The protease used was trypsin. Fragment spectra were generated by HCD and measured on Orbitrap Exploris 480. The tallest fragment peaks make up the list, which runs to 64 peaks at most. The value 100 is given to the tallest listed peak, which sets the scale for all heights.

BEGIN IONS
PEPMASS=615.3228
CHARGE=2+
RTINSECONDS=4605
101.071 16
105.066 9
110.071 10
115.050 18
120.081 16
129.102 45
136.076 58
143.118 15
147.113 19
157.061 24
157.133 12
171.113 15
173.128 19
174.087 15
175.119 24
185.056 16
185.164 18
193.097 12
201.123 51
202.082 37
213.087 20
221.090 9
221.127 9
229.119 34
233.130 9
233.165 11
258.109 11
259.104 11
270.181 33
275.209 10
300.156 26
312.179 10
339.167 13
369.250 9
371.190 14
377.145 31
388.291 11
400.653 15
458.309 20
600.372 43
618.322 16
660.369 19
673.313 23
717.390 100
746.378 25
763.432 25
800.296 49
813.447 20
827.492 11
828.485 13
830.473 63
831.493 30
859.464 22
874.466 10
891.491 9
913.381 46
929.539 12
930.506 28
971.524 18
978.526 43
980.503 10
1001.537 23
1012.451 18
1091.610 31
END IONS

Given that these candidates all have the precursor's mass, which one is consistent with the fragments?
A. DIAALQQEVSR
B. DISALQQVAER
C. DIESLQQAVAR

Answer: A
b and y ions matched: 9 for A, 3 for B and 3 for C.

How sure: 0.90
Assigned peaks:
| m/z | ion |
|---|---|
| 175.119 | y1 |
| 618.322 | y5 |
| 746.378 | y6 |
| 859.464 | y7 |
| 930.506 | y8 |
| 1001.537 | y9 |
| 229.119 | b2 |
| 300.156 | b3 |
| 371.190 | b4 |
| 201.123 | a2 |
| 101.071 | immonium Q |
Further peaks fit a co-eluting peptide: SNGYETVLSQYPDLKK, 3+, precursor 614.65. Ions: y1 147.113, b2 202.082, b3 259.104, y2 275.209, y3 388.291, y5 600.372, y6 763.432, y7 891.491, y8 978.526, y9 1091.610